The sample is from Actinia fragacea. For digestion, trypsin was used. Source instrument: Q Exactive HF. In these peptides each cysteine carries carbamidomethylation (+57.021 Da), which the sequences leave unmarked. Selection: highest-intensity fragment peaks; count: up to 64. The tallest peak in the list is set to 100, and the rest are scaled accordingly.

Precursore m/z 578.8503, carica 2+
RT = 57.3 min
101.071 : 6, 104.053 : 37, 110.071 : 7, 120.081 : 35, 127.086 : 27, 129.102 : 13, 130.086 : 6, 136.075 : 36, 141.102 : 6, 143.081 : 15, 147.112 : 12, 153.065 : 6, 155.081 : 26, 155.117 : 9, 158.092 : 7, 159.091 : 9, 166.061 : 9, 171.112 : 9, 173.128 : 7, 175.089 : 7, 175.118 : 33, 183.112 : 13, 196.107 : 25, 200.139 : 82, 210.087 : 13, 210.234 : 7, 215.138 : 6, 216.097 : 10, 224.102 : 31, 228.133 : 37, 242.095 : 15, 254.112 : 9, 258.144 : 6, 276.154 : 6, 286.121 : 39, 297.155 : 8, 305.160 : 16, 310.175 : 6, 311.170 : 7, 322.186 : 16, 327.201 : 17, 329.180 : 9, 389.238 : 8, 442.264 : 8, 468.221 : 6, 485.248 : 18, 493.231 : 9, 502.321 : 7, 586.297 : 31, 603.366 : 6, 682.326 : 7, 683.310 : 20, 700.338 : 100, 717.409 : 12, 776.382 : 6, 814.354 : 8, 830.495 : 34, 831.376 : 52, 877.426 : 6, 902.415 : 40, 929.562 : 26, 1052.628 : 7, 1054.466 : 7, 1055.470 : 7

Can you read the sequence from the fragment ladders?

Precursor (2+) at m/z 578.8503: neutral mass 1155.686 Da.

The y ions, taken from the C-terminus, build up from water plus a proton (19.018):
y1 147.112: +128.094 = K
y2 276.154: +129.042 = E
y3 389.238: +113.084 = L/I
y4 502.321: +113.083 = L/I
y5 603.366: +101.045 = T
y6 717.409: +114.043 = N
y7 830.495: +113.086 = L/I
y8 929.562: +99.067 = V
The whole peptide (MH+) lies 227.13 above the last y ion, matching possibly A + R, or L/I + N, or Q + V

Beginning at a proton (1.007), read the b ions from the N-terminus:
b2 228.133: +227.126 = possibly A + R, or L/I + N, or Q + V
b3 327.201: +99.068 = V

From these steps alone: [227.126]VLNTLLEK. Read L as L or I.

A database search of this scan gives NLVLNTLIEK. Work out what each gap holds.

Gap 227.126 -> NL (227.127)
Total: 1155.686 Da calculated, 1155.686 Da from the precursor.

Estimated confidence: confident, 99%
Assigned peaks:
129.102,y(1)-H2O
130.086,y(1)-NH3
147.112,y(1)
200.139,a(2)
228.133,b(2)
258.144,y(2)-H2O
276.154,y(2)
310.175,b(3)-NH3
311.170,internal LNT-H2O
327.201,b(3)
329.180,internal LNT
389.238,y(3)
442.264,internal LNTL
502.321,y(4)
603.366,y(5)
717.409,y(6)
830.495,y(7)
929.562,y(8)